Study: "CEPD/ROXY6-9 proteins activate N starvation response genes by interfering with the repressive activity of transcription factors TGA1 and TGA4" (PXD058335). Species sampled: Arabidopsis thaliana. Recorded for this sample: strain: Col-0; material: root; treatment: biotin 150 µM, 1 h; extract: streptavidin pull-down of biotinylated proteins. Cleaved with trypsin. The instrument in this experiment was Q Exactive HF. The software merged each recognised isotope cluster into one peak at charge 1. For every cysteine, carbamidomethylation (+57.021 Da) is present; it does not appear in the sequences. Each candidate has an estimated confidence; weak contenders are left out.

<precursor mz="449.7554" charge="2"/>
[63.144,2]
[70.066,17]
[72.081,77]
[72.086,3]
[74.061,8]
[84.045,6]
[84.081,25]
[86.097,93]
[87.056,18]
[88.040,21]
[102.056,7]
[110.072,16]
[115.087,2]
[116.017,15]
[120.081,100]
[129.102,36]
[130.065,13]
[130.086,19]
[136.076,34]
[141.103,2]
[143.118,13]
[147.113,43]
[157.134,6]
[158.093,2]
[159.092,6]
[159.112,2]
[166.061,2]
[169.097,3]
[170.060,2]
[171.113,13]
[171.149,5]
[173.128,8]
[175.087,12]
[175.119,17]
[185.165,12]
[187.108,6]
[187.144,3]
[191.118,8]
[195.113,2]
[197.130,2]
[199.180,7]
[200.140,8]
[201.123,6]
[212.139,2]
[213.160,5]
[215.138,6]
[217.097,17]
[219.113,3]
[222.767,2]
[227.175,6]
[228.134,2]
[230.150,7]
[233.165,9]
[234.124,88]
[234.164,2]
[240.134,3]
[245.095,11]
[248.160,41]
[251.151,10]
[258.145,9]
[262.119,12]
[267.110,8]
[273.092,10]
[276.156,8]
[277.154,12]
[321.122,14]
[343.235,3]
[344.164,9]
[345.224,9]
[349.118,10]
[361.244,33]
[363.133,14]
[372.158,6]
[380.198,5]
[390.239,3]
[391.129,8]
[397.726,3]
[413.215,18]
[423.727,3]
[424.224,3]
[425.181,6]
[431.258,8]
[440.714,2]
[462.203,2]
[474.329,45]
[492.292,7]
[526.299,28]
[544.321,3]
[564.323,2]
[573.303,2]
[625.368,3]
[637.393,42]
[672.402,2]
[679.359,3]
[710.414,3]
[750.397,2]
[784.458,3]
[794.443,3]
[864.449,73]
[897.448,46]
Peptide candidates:
- NFYLLTK (0.99)
PTMs: none | Molecular formula: C44H67N9O11 | Calculated monoisotopic mass: 897.4960 Da | Precursor mass error: +0.3 ppm
Marked peaks:
120.081  imm. F
86.097  imm. L/I
234.124  a(2)
474.329  y(4)
147.113  y(1)
637.393  y(5)
248.160  y(2)
129.102  y(1)-H2O
136.076  imm. Y
361.244  y(3)
84.081  imm. K-NH3
130.086  y(1)-NH3
87.056  a(1)
277.154  int YL
262.119  b(2)
245.095  b(2)-NH3
74.061  imm. T
230.150  y(2)-H2O
199.180  int LL-CO
215.138  int LT
425.181  b(3)
227.175  int LL
390.239  int YLL
187.144  int LT-CO
424.224  int FYL
784.458  y(6)
343.235  y(3)-H2O
197.130  int LT-H2O